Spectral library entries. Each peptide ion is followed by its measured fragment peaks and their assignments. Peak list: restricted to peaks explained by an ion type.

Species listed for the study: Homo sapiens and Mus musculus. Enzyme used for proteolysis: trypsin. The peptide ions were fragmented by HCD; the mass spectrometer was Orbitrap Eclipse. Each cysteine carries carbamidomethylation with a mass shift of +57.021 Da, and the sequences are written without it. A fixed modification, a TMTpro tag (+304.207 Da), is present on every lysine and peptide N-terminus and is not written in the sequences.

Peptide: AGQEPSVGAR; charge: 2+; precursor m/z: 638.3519
586.330 1.000 y6+; 690.373 0.405 b4+; 175.119 0.288 y1+; 569.304 0.161 y6-NH3+; 561.331 0.151 b3+; 900.451 0.149 y9+; 376.251 0.115 b1+; 158.092 0.115 y1-NH3+; 286.151 0.108 y3-NH3+; 874.457 0.104 b6+
662.378 0.084 a4+; 385.219 0.079 y4-NH3+; 303.178 0.077 y3+; 348.257 0.076 a1+; 856.448 0.071 b6-H2O+; 305.215 0.066 whole tag; 402.246 0.065 y4+; 167.081 0.057 internal-PS-H2O; 433.273 0.049 b2+; 533.337 0.047 a3+
568.320 0.047 y6-H2O+; 412.219 0.047 internal-PSVGA; 715.373 0.046 y7+; 185.092 0.041 internal-PS; 1030.546 0.039 b8+; 229.129 0.037 y2-NH3+; 843.430 0.034 y8+; 186.087 0.034 internal-GQ; 315.130 0.033 internal-GQE; 246.156 0.031 y2+
629.346 0.030 precursor-H2O++; 341.182 0.028 internal-PSVG; 258.108 0.028 internal-QE
Estimated confidence: 0.99

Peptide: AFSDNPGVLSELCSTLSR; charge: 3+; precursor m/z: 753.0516
839.422 1.000 b5+; 725.379 0.512 b4+; 1052.504 0.490 y9+; 1165.588 0.342 y10+; 723.346 0.271 y6+; 376.252 0.270 b1+; 836.429 0.244 y7+; 175.119 0.238 y1+; 523.320 0.220 b2+; 993.495 0.202 b7+
155.081 0.197 internal-PG; 965.472 0.185 y8+; 563.315 0.144 y5+; 120.081 0.120 imm F; 610.353 0.118 b3+; 254.150 0.108 internal-PGV; 811.427 0.101 a5+; 305.215 0.095 whole tag; 822.397 0.093 b5-NH3+; 262.151 0.073 y2+
217.082 0.067 internal-SE; 1321.675 0.058 y12+; 1034.494 0.058 y9-H2O+; 330.166 0.057 internal-LSE; 821.410 0.056 b5-H2O+; 976.470 0.055 b7-NH3+; 312.156 0.052 internal-LSE-H2O; 201.123 0.052 internal-LS; 1264.655 0.051 y11+; 348.257 0.050 a1+
245.125 0.048 y2-NH3+; 947.462 0.048 y8-H2O+; 476.283 0.048 y4+; 375.235 0.048 y3+; 158.092 0.047 y1-NH3+; 1092.565 0.045 b8+; 230.077 0.045 internal-DN; 1147.578 0.044 y10-H2O+
Estimated confidence: 0.99

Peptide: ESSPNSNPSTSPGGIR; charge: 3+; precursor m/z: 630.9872
608.321 1.000 b3+; 871.462 0.961 y9+; 590.310 0.485 b3-H2O+; 499.299 0.450 y5+; 774.409 0.387 y8+; 212.103 0.363 internal-PN; 434.257 0.346 b1+; 687.377 0.315 y7+; 521.289 0.306 b2+; 580.326 0.240 a3+
482.272 0.236 y5-NH3+; 586.330 0.220 y6+; 819.416 0.182 b5+; 175.119 0.156 y1+; 305.214 0.141 whole tag; 503.279 0.112 b2-H2O+; 853.451 0.108 y9-H2O+; 167.081 0.105 internal-SP-H2O; 281.124 0.104 internal-SPN-H2O; 888.436 0.104 b6-H2O+
906.448 0.076 b6+; 1020.490 0.076 b7+; 402.246 0.073 y4+; 157.097 0.072 internal-SP-CO; 185.092 0.066 internal-SP; 299.135 0.066 internal-SPN; 325.187 0.055 internal-PGGI; 791.419 0.053 a5+; 406.262 0.050 a1+; 184.108 0.045 internal-PN-CO
986.507 0.045 y10+ isotope; 569.304 0.043 y6-NH3+; 158.092 0.043 y1-NH3+; 878.453 0.042 a6+; 202.082 0.042 internal-NS; 985.505 0.041 y10+; 493.294 0.040 a2+; 1003.466 0.040 b7-NH3+; 1072.537 0.039 y11+
Estimated confidence: 0.99